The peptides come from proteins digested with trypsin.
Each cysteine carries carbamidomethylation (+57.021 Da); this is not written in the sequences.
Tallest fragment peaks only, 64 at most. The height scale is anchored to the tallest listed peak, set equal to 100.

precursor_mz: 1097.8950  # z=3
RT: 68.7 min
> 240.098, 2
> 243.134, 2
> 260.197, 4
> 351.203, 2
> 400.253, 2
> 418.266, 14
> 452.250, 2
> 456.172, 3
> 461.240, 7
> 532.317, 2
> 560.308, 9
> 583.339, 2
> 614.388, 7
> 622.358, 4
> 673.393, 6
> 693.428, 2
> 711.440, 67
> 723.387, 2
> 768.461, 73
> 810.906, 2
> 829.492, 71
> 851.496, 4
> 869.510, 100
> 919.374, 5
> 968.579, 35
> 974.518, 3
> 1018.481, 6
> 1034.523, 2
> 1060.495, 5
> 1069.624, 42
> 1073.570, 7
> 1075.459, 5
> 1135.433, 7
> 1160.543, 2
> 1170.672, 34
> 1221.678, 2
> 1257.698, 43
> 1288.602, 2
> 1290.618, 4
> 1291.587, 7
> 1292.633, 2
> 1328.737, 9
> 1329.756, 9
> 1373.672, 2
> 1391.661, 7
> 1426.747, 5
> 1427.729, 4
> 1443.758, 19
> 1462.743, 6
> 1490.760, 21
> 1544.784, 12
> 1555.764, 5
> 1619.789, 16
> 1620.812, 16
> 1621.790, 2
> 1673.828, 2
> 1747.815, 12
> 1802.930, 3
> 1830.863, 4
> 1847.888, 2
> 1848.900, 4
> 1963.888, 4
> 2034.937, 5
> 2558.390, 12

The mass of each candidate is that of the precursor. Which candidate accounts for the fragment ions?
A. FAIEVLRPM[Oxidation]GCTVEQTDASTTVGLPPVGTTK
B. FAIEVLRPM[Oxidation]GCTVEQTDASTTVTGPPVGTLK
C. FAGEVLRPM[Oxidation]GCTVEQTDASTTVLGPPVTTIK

The answer is B, FAIEVLRPM[Oxidation]GCTVEQTDASTTVTGPPVGTLK.

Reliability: 0.99
Annotated peaks: y2 = 260.197, y4 = 418.266, y6 = 614.388, y7 = 711.440, y8 = 768.461, y9 = 869.510, y10 = 968.579, y11 = 1069.624, y12 = 1170.672, y13 = 1257.698, y14 = 1328.737, y15 = 1443.758, b4 = 461.240, b5 = 560.308, b6 = 673.393, b7 = 829.492, b9 = 1073.570, b11 = 1290.618, b13 = 1490.760, b14 = 1619.789, b16 = 1848.900, b18 = 2034.937, y4-H2O = 400.253, y7-H2O = 693.428, y9-H2O = 851.496, y15-NH3 = 1426.747, b12-H2O = 1373.672, internal IE = 243.134, internal GPPV = 351.203, internal PPVGT = 452.250